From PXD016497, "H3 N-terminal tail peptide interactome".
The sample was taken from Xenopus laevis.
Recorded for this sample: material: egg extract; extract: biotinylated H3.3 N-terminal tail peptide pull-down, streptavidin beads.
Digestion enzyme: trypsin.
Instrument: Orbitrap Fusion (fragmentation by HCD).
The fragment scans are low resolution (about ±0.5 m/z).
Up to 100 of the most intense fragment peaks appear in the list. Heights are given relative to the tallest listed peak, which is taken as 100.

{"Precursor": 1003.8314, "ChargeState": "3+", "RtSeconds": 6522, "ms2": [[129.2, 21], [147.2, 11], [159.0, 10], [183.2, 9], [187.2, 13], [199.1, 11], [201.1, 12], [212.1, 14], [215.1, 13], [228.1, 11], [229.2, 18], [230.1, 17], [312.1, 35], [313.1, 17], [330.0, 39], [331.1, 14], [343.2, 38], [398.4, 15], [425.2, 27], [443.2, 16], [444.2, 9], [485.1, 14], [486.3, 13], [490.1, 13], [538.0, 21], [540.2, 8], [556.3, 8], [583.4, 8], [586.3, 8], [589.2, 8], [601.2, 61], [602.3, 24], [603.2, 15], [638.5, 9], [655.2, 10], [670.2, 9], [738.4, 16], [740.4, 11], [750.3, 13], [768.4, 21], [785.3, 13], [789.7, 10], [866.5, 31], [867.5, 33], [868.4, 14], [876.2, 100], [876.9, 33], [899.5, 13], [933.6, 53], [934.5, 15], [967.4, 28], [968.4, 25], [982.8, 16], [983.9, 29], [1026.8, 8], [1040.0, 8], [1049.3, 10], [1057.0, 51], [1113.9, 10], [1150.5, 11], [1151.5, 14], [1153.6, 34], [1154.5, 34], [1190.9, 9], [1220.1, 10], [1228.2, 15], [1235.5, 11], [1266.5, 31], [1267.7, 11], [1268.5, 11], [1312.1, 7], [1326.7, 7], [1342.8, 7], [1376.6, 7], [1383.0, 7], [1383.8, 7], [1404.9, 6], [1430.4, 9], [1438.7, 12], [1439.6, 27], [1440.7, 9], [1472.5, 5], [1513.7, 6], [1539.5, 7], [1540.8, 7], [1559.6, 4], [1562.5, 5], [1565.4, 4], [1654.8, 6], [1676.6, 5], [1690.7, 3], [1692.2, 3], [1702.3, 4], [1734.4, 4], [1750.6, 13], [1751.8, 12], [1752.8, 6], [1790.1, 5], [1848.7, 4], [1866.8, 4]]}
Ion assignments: y1 at 147.2 | y5 at 601.2 | y6 at 738.4 | y8 at 866.5 | y9 at 967.4 | y10 at 1153.6 | y11 at 1266.5 | y13 at 1438.7 | y14 at 1539.5 | y16 at 1750.6 | y16(2+) at 876.2 | y17(2+) at 933.6 | y18(2+) at 982.8 | b2 at 229.2 | b3 at 330.0 | b4 at 443.2 | b5 at 556.3 | b7 at 785.3 | y17-NH3 at 1848.7 | b3-H2O at 312.1 | b4-H2O at 425.2 | b7-NH3 at 768.4 | a2 at 201.1 | Imm-W at 159.0 | y5 iso1 at 602.3 | y11 iso1 at 1267.7 | y16 iso1 at 1751.8
Top candidate: LDTLLDNLFVDPNTGDIWTGAHPNGWK
Confidence: weak
Next best: LDTLLDNLFVDPNTGDLWTGAHPNGWK, weak